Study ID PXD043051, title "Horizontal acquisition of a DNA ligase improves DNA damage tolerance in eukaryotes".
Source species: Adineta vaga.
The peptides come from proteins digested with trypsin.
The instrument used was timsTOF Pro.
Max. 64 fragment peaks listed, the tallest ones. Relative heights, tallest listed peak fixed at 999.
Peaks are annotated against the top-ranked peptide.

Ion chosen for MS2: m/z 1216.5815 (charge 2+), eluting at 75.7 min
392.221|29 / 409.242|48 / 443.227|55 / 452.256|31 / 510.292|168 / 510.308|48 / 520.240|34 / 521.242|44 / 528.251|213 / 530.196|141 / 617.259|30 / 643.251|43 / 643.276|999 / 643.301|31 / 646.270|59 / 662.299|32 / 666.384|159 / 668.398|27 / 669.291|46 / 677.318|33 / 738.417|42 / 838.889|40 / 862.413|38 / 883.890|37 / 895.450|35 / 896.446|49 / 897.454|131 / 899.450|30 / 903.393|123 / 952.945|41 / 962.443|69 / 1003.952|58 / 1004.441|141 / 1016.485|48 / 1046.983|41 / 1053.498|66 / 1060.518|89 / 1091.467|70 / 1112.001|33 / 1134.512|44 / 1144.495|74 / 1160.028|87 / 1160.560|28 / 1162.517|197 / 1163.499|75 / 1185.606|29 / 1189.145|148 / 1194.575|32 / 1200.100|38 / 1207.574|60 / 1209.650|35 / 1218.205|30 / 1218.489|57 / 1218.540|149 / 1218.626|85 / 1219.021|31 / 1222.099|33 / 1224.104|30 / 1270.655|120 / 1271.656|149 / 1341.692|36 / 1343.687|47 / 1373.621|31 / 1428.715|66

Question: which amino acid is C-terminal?
K (lysine).

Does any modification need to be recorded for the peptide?
Yes, report carbamidomethylation on C15.

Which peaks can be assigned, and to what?
b6 643.276
b5 528.251
b11 1162.517
y4 510.292
y6 666.384
y11 M+1 1271.656
PEGMD internal 530.196
b9 1004.441
y8 897.454
b8 903.393
y11 1270.655
y9 1060.518
y21^2+ 1160.028
b11-18 1144.495
b10 1091.467
y13 1428.715
parent-18^2+ 1207.574
y3 409.242
a11 1134.512
y17^2+ 952.945
y19^2+ 1046.983
y12 1341.692
y16^2+ 895.450
PYTSA internal 520.240
PLYC[Carbamidomethyl]AG internal 662.299
y3-17 392.221

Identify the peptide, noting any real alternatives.
LPEGMDPYTSAPLYC[Carbamidomethyl]AGVTVYK
Confidence: high
Next best: none in contention

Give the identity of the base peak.
The annotation at m/z 643.276 is b6, which stands for the first 6 residues (LPEGMD), charge 1+.

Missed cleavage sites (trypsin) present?
Missed sites: 0.